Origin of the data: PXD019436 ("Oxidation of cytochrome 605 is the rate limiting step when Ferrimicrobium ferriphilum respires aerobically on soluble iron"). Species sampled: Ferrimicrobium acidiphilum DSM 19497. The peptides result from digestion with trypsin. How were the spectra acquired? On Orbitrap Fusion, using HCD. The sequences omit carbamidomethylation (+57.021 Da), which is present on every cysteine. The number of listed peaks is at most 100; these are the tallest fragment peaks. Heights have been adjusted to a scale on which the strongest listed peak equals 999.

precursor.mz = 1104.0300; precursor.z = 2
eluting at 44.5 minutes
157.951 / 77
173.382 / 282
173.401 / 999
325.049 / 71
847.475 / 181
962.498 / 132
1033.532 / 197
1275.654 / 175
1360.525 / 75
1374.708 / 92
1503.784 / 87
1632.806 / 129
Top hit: SDWSVEEVELADPLAYEVR 90%
PTMs: none
Elemental formula: C98H147N23O35
Calculated mass: 2206.0430 Da
Matched intensity: 40%
Backbone bonds with an ion: 7 of 18
Precursor neutral mass: 2206.045 Da
Stretches of unproven order: S1-V5, E9-L10, P13-R19
Peak identities: 1033.532 [y9], 847.475 [y7], 1275.654 [y11], 962.498 [y8], 1632.806 [y14], 1374.708 [y12], 1503.784 [y13]